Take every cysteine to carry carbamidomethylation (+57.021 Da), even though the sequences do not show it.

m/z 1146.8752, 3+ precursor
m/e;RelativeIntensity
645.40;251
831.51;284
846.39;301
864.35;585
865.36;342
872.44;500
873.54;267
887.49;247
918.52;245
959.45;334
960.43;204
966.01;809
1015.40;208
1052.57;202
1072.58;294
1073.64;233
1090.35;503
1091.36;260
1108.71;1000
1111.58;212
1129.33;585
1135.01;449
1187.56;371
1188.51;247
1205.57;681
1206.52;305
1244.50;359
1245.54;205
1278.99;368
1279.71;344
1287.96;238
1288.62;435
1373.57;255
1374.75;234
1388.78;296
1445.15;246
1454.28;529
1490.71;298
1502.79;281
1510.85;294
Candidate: VGCFALSEPGNGSDAGAASTVATLDGDSWILNGTK
Match confidence: 90%
Monoisotopic mass: 3437.6045 Da; Precursor error: -0.2 ppm; Explained intensity: 63%; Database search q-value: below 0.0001
Explained peaks:
- y6, 645.40
- y7 or b18^2+, 831.51
- b8-H2O or y16^2+, 846.39
- b8, 864.35
- b8 isotope, 865.36
- y8, 918.52
- b21-H2O^2+, 966.01
- y9-H2O or y21-H2O^2+, 1015.40
- y10-H2O, 1072.58
- y10-H2O isotope, 1073.64
- y10, 1090.35
- y10 isotope, 1091.36
- b24-H2O^2+, 1108.71
- y11-H2O, 1187.56
- y11, 1205.57
- y11 isotope, 1206.52
- y27^2+, 1287.96
- b14-H2O, 1373.57
- b14-H2O isotope, 1374.75
- b29-H2O^2+, 1388.78
- b30-H2O^2+, 1445.15
- b30^2+, 1454.28
- y14, 1490.71
- b31^2+, 1510.85

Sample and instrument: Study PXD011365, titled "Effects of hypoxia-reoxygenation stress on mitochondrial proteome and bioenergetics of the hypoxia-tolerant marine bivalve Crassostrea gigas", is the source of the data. Taxonomy: Magallana gigas. Recorded for this sample: material: gill mitochondria; extract: phosphoprotein-enriched mitochondrial proteins. Cleaved with trypsin. MS2 resolution: low (0.5 m/z tolerance).